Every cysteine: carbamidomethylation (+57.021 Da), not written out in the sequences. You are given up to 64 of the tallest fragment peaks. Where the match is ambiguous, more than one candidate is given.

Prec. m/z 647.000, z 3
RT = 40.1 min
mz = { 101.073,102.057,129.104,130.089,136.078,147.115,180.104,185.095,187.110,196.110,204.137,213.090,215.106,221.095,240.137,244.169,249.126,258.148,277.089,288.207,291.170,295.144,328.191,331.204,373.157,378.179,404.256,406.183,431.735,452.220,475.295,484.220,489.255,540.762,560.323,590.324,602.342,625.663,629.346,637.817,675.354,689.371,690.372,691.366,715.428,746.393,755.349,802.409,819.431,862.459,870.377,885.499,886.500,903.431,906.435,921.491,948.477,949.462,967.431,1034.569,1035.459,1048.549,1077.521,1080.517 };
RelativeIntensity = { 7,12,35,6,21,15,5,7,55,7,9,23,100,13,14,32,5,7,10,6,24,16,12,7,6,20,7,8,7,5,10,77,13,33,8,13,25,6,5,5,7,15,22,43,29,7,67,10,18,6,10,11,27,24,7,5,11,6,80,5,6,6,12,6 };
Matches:
1. KM[+15.9949]NVLLM[+15.9949]EEQTDALSGK 99%
Modifications: oxidation on M2 and oxidation on M7 | Chemical formula: C80H139N21O30S2 | Theoretical neutral mass: 1937.9438 Da | Backbone bonds with an ion: 13 of 16 | Organism: Carnobacterium maltaromaticum | Observed mass: 1937.978 Da
Annotated peaks:
* 147.12 = y1
* 204.14 = y2
* 291.17 = y3
* 404.26 = y4
* 475.30 = y5
* 590.32 = y6
* 691.37 = y7
* 819.43 = y8
* 948.48 = y9
* 1077.52 = y10
* 489.26 = b4
* 602.34 = b5
* 715.43 = b6
* 862.46 = b7
* 431.74 = b7 2+
* 129.10 = y1-H2O
* 130.09 = y1-NH3
* 187.11 = y2-NH3
* 802.41 = y8-NH3
* 373.16 = b3-NH3
* 625.66 = prec-CH4SO 3+
* 240.14 = internal-LSG-H2O
* 258.15 = internal-LSG
* 101.07 = Q immonium
* 102.06 = E immonium
Another precursor seems to contribute: DVLPDPM[+15.9949]YNSK (2+), giving b2 215.11, b3 328.19, y6 755.35, y7 870.38, y8 967.43, y9 1080.52

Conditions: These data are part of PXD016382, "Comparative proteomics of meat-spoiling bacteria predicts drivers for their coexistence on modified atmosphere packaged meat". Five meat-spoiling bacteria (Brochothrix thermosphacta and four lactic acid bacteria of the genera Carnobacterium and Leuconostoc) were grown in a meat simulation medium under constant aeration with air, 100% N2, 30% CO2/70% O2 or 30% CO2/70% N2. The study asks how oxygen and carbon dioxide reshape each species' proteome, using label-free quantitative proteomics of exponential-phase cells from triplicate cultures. Experimental condition: material: bacterial cells; medium: meat simulation medium; time: exponential growth phase. Protease for the digest: trypsin. Spectra were acquired by HCD fragmentation; the instrument was Q Exactive HF-X.